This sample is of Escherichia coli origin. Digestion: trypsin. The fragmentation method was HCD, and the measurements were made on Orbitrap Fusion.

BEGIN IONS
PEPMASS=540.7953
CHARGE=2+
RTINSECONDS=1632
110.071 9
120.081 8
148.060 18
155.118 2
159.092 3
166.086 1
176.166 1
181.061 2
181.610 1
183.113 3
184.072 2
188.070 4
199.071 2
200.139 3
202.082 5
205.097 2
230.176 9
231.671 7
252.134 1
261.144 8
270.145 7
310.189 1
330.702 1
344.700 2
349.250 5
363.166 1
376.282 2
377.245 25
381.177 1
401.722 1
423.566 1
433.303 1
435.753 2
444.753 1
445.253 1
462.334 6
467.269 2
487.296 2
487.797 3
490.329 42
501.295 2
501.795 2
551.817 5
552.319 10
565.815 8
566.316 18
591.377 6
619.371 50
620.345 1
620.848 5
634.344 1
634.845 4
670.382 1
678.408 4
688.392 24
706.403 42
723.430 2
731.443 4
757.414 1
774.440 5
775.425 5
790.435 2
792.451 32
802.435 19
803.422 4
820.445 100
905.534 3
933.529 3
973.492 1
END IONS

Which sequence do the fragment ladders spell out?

Precursor m/z 540.7953 at 2+ works out to 1079.576 Da neutral mass.

b series from the N-terminal end, starting value H+ (1.007):
b1 377.245: +376.238 = F with the terminal +229.16
b2 490.329: +113.084 = L/I
b3 619.371: +129.042 = E
b4 706.403: +87.032 = S
b5 820.445: +114.042 = N
b6 933.529: +113.084 = L/I
Gap between the last b ion and the whole peptide (MH+, less water): 129.04 = E

The match is (tmt)-FIESNIE (calculated mass 1079.570 Da). The steps do not tell L from I, so the letters chosen there are not shown by the ladders.

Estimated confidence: 98%
Fragment ions:
148.060 y1
261.144 y2
377.245 b1
490.329 b2
619.371 b3
706.403 b4
820.445 b5
933.529 b6
688.392 b4-H2O
802.435 b5-H2O
803.422 b5-NH3
349.250 a1
462.334 a2
591.377 a3
678.408 a4
792.451 a5
905.534 a6
184.072 int. SN-H2O
202.082 int. SN
120.081 imm. F